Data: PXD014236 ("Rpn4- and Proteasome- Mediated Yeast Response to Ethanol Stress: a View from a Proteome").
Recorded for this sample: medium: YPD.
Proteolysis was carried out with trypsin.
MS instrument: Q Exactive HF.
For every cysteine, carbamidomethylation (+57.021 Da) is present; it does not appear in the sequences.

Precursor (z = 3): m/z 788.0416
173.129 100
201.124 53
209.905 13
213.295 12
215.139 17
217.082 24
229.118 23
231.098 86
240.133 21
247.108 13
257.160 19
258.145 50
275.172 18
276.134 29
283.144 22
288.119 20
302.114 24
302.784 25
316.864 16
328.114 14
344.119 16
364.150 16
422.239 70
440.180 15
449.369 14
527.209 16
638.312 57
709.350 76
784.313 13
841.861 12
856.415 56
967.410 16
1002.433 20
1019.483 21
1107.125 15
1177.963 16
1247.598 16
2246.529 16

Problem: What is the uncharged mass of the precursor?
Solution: M = (m/z − 1.00728) × 3 = 2361.103 Da.

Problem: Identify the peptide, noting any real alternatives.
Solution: SLGGDNLDTELVEYFASEFQK - 0.99

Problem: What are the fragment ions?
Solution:
a2: 173.129
b2: 201.124
int(DT): 217.082
int(LD): 229.118
int(TE): 231.098
b3-H2O: 240.133
y2-H2O: 257.160
b3: 258.145
y2: 275.172
int(FQ): 276.134
int(ASE): 288.119
int(GGDN): 344.119
int(SEF): 364.150
y3: 422.239
int(EYF): 440.180
b6-NH3: 527.209
y5: 638.312
y6: 709.350
y7: 856.415
b10: 1002.433
y8: 1019.483
y10: 1247.598